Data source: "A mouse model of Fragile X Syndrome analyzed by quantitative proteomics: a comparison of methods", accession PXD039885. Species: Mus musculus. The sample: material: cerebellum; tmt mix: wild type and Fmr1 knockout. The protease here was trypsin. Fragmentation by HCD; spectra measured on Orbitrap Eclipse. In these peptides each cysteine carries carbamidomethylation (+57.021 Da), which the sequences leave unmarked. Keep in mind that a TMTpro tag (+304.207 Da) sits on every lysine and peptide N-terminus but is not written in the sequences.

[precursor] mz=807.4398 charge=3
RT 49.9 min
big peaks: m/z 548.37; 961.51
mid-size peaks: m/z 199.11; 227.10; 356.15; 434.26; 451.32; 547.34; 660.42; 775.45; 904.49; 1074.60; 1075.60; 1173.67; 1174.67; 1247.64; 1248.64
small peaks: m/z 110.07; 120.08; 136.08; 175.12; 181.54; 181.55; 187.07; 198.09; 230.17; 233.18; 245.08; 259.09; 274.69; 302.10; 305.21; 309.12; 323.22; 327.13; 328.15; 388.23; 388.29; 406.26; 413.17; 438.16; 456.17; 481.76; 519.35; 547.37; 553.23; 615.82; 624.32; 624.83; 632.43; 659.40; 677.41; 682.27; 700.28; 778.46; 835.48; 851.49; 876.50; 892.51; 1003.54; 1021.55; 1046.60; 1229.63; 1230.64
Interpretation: ELIDEGIVPEEGGTEPK 99%
Modified residues: only the fixed ones; Formula: C94[13C]14H176N20[15N]4O37; Precursor error: -0.1 ppm; Organism: Mus musculus
Fragment ions: 187.07 = EG internal, 199.11 = PE-CO internal, 227.10 = PE internal, 245.08 = DE internal, 259.09 = EE internal, 274.69 = y2^2, 302.10 = DEG internal, 305.21 = intact tag, 328.15 = TEP internal, 356.15 = PEE internal, 406.26 = a1, 413.17 = PEEG internal, 434.26 = b1, 451.32 = y1, 519.35 = a2, 547.34 = b2, 548.37 = y2, 624.32 = y9^2, 624.83 = y9^2 iso1, 632.43 = a3, 659.40 = y3-H2O, 660.42 = b3, 677.41 = y3, 775.45 = b4, 778.46 = y4, 835.48 = y5, 876.50 = a5, 892.51 = y6, 904.49 = b5, 961.51 = b6, 1003.54 = y7-H2O, 1021.55 = y7, 1046.60 = a7, 1074.60 = b7, 1075.60 = b7 iso1, 1173.67 = b8, 1229.63 = y9-H2O, 1230.64 = y9-H2O iso1, 1247.64 = y9, 1248.64 = y9 iso1